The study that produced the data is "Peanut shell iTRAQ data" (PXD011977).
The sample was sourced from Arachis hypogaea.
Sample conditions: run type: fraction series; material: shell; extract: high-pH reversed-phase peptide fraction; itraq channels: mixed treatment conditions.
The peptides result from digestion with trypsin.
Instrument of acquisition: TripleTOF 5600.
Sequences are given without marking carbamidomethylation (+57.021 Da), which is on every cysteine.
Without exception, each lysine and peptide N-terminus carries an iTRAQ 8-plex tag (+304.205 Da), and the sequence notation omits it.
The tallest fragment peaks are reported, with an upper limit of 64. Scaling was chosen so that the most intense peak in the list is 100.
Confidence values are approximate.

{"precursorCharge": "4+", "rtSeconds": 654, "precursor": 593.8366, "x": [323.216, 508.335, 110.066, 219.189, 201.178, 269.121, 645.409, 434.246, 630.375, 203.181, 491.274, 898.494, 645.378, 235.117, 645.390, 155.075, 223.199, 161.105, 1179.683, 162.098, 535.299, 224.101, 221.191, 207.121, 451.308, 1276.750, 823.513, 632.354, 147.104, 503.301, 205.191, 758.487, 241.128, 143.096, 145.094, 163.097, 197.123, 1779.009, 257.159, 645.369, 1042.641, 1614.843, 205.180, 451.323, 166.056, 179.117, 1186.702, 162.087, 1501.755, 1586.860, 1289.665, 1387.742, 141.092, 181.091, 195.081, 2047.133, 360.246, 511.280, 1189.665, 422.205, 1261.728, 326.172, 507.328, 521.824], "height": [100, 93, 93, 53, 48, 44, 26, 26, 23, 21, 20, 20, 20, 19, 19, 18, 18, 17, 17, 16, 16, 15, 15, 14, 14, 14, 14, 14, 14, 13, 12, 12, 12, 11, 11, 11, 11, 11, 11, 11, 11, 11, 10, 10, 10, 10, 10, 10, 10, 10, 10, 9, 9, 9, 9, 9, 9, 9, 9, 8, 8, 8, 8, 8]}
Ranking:
#1 Q(-17.03)LTPGNPTPHGGGLIHGK - low
#2 QLTPGN(-17.03)PTPHGGGLIHGK - very low
These differ only in where the modification sits.
Precursor neutral mass: 2371.317 Da
Peak annotations for the first candidate: 508.335 -> y_2; 630.375 -> b_3; 898.494 -> b_6; 645.390 -> y_3; 1179.683 -> y_9; 1276.750 -> y_10; 758.487 -> y_4; 1042.641 -> y_8; 1614.843 -> b_14; 451.323 -> y_1; 1501.755 -> b_13; 1586.860 -> a_14; 1387.742 -> b_11; 521.824 -> y_8++